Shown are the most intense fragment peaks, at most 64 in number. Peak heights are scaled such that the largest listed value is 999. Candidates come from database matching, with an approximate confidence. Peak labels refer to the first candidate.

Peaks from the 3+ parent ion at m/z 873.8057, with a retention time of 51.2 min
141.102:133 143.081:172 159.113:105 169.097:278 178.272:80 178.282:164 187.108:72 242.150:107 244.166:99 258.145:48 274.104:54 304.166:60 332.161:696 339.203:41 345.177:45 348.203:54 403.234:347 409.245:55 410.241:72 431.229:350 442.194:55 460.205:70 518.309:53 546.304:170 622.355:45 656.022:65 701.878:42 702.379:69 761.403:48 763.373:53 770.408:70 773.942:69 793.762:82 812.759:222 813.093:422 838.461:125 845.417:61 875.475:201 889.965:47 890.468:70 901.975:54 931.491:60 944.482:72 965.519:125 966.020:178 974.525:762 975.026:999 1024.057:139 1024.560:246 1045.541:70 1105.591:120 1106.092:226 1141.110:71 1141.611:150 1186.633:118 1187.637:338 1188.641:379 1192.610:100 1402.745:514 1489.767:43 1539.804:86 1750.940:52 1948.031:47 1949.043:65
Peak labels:
b1: 143.081
y3^2: 159.113
b2: 242.150
internal PAY: 332.161
b3: 339.203
internal PIH: 348.203
internal PTPI: 409.245
b4: 410.241
internal VPAY: 431.229
internal PTPIH: 546.304
y6: 622.355
y14^2: 701.878
y14^2 iso1: 702.379
y15-H2O^2: 761.403
y15^2: 770.408
y17^2: 875.475
y9: 931.491
y19-H2O^2: 965.519
y19-NH3^2: 966.020
y19^2: 974.525
y19^2 iso1: 975.026
y20^2: 1024.057
y20^2 iso1: 1024.560
y11: 1045.541
y21^2: 1105.591
y21^2 iso1: 1106.092
y22^2: 1141.110
y22^2 iso1: 1141.611
y12: 1192.610
y14: 1402.745
y15: 1539.804
y19: 1948.031
y19 iso1: 1949.043
Putative peptide: (carb)-VVPAYVPTPIHPIFGGATHSAFGLK - 80%
Observed mass: 2618.395 Da

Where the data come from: The study covers Homo sapiens and Mus musculus. Experimental condition: genotype: JMJD5 wild type. Proteolysis: trypsin. Fragmentation: HCD; instrument: Orbitrap Fusion Lumos.